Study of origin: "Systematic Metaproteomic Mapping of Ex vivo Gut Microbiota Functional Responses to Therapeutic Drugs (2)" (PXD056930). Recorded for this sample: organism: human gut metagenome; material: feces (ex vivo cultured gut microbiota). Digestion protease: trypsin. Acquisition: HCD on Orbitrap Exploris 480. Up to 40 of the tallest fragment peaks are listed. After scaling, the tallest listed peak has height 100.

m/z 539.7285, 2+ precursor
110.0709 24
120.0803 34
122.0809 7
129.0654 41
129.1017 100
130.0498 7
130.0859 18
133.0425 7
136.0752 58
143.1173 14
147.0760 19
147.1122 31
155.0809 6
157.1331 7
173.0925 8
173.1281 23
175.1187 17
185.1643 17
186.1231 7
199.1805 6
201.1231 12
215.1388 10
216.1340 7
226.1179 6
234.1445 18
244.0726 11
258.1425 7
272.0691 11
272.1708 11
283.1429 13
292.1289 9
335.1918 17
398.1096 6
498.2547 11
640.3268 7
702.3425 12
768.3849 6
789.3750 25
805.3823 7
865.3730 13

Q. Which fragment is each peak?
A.
129.1017: y1-18
136.0752: Y immonium
120.0803: F immonium
147.1122: y1
789.3750: y7
130.0859: y1-17
234.1445: y2
335.1918: y3
702.3425: y6
498.2547: y4
272.0691: b2-18
292.1289: int(SGF)
216.1340: y2-18
133.0425: C(cam) immonium

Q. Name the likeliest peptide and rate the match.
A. EC[Carbamidomethyl]SGFYTSK
Match confidence: very high
Runners-up: nothing close

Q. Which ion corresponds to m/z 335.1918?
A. m/z 335.1918 is due to y3, that is, the last 3 residues (TSK), charge 1+.

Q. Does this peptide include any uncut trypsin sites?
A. Zero.

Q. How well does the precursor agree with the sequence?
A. That is an error of -1.2 ppm, since the calculated m/z is 539.7291.

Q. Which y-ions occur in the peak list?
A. y1, y2, y3, y4, y6 and y7.